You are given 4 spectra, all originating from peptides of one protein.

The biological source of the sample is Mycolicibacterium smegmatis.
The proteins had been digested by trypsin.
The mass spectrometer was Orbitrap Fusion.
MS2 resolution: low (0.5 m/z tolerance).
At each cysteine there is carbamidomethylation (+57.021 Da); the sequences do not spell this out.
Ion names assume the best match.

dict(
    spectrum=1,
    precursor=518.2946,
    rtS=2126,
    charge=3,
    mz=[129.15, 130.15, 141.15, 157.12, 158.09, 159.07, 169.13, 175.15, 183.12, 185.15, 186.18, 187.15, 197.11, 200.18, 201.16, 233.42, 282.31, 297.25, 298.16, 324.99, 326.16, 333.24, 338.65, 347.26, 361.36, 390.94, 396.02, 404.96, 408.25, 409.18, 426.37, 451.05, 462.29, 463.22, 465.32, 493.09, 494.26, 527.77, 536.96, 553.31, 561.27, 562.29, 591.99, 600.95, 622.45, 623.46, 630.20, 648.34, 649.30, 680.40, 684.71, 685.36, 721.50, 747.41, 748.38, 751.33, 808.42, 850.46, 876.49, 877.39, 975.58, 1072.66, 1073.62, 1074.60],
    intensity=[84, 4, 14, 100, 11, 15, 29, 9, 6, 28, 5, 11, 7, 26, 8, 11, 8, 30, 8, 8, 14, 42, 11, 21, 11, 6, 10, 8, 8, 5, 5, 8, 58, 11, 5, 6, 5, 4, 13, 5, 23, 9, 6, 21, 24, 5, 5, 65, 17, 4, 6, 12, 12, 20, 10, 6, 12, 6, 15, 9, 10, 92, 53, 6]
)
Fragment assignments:
175.15: y1
333.24: y3
462.29: y4
561.27: y5
648.34: y6
324.99: y6²⁺
747.41: y7
876.49: y8
975.58: y9
1072.66: y10
536.96: y10²⁺
600.95: y11²⁺
685.36: y13²⁺
185.15: b2
282.31: b3
527.77: y10-H2O²⁺
591.99: y11-H2O²⁺
157.12: a2 or y1-H2O
463.22: y4 iso1
562.29: y5 iso1
649.30: y6 iso1
748.38: y7 iso1
877.39: y8 iso1
1073.62: y10 iso1
Call: ALPAKPVEVSVEGTR [confident, 99%]

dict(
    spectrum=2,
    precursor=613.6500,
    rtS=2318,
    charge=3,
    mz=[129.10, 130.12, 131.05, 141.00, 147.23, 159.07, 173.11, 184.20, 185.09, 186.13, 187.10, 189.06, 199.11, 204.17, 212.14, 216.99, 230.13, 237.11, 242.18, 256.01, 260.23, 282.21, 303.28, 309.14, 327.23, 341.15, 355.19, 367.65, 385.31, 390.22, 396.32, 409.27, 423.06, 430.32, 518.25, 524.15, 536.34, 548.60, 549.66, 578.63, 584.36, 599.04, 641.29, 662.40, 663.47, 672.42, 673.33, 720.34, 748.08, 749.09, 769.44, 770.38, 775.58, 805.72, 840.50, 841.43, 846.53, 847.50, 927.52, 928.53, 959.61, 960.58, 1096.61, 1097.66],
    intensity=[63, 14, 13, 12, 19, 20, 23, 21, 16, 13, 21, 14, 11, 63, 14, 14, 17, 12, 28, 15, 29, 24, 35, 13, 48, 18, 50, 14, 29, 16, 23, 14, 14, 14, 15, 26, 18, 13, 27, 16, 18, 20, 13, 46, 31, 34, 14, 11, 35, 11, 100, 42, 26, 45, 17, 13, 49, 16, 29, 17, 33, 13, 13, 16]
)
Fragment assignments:
147.23: y1
204.17: y2
303.28: y3
390.22: y4
518.25: y6
662.40: y8
775.58: y9
846.53: y10
959.61: y11
1096.61: y12
748.08: y16²⁺
805.72: y17²⁺
129.10: b2
230.13: b3
212.14: b3-H2O
327.23: b4-H2O
847.50: y10 iso1
960.58: y11 iso1
Call: AGTDGNQVHLALGSGASVGK [confident, 99%]

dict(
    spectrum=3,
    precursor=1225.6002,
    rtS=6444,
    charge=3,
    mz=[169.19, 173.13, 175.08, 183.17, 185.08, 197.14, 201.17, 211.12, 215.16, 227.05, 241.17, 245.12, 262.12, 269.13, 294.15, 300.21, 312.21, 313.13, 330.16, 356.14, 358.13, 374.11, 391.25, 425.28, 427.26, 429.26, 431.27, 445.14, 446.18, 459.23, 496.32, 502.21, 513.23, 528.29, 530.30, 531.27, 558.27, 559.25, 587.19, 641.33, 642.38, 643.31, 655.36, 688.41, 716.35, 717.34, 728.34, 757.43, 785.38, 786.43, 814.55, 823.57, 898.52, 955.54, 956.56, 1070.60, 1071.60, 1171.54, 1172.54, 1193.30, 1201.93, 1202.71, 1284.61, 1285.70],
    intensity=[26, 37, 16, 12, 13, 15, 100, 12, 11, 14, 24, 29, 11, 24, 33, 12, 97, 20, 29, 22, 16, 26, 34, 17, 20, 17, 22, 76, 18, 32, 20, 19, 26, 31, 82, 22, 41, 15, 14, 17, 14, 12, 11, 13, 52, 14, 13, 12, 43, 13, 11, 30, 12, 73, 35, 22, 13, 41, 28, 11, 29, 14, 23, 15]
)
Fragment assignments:
175.08: y1
391.25: y3
528.29: y4
641.33: y5
728.34: y6
785.38: y7
898.52: y8
955.54: y9
1070.60: y10
1171.54: y11
1284.61: y12
823.57: y15²⁺
201.17: b2
330.16: b3
445.14: b4
558.27: b5
655.36: b6
183.17: b2-H2O
312.21: b3-H2O
427.26: b4-H2O
173.13: a2
530.30: a5
1201.93: y22²⁺ or y33³⁺
446.18: b4 iso1
559.25: b5 iso1
786.43: y7 iso1
956.56: y9 iso1
1071.60: y10 iso1
1172.54: y11 iso1
1285.70: y12 iso1
Call: AEEDLPVDFAGEPLTIAFNPTYLTDGLGSLHSER [confident, 99%]

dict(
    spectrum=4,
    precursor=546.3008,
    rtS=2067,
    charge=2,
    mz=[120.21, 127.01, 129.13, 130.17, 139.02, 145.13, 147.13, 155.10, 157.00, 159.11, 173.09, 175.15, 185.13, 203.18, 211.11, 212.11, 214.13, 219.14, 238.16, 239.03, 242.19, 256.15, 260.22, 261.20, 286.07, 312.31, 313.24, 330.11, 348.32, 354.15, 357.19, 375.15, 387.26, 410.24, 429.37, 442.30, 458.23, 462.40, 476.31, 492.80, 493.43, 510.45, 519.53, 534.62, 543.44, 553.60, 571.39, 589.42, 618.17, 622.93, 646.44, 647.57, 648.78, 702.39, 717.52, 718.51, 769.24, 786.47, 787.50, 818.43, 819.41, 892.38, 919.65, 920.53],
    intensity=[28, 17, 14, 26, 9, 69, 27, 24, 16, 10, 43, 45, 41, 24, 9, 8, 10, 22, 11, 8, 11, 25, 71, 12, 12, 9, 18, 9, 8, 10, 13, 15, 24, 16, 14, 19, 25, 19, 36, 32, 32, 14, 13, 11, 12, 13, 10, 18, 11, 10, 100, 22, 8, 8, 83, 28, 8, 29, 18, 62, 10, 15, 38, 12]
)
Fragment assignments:
147.13: y1
260.22: y2
476.31: y4
589.42: y5
646.44: y6
717.52: y7
818.43: y8
919.65: y9
173.09: b2
129.13: y1-H2O
130.17: y1-NH3
242.19: y2-H2O
571.39: y5-H2O
155.10: b2-H2O
256.15: b3-H2O
357.19: b4-H2O
145.13: a2
375.15: b4 or y3
647.57: y6 iso1
718.51: y7 iso1
819.41: y8 iso1
920.53: y9 iso1
Call: ATTTAGLTDLK [confident, 99%]

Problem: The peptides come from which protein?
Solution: Beta sliding clamp (dnaN, A0QND6).

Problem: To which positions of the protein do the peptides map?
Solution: ATTTAGLTDLK (2-12), ALPAKPVEVSVEGTR (90-104), AGTDGNQVHLALGSGASVGK (215-234), AEEDLPVDFAGEPLTIAFNPTYLTDGLGSLHSER (316-349).

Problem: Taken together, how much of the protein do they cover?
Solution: The protein has 397 residues and they cover 80 of them (20%).